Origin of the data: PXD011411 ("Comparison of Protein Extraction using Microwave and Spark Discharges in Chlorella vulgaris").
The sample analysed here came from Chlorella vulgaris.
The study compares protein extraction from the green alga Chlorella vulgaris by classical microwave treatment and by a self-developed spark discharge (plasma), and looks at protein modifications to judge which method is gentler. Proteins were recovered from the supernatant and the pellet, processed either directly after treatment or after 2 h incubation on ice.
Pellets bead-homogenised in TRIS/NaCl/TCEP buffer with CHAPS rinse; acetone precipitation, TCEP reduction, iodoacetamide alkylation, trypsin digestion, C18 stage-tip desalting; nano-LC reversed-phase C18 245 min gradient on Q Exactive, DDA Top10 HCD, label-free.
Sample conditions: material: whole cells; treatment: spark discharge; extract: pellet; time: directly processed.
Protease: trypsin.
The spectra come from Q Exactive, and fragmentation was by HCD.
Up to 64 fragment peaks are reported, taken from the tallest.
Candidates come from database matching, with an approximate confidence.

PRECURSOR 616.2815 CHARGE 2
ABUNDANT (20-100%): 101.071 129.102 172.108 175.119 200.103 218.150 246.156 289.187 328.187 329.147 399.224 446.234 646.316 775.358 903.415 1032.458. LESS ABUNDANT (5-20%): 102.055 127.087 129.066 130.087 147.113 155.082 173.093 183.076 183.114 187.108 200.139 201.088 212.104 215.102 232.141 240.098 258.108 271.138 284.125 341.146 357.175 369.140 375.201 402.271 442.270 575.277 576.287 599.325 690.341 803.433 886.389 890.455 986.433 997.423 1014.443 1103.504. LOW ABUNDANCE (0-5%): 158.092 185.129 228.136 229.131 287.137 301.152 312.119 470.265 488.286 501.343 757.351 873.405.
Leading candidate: [Carbamidomethyl]-AAEQEAEAEAR
Confidence: 80%
Close rivals: none in contention
Neutral mass: 1230.548 Da
Assignments:
172.11: a_2+
101.07: a_1+
200.10: b_2+
1032.46: y_9+
646.32: y_6+
775.36: y_7+
903.42: y_8+
175.12: y_1+
246.16: y_2+
329.15: b_3+
446.23: y_4+
201.09: internal AE
258.11: internal EQ
1103.50: y_10+
575.28: y_5+
886.39: y_8-NH3+
240.10: internal EQ-H2O
102.06: immonium E
183.08: internal AE-H2O
1014.44: y_9-H2O+
129.07: b_1+
375.20: y_3+
173.09: internal AE-CO
757.35: y_7-H2O+
229.13: y_2-NH3+
158.09: y_1-NH3+
301.15: a_3+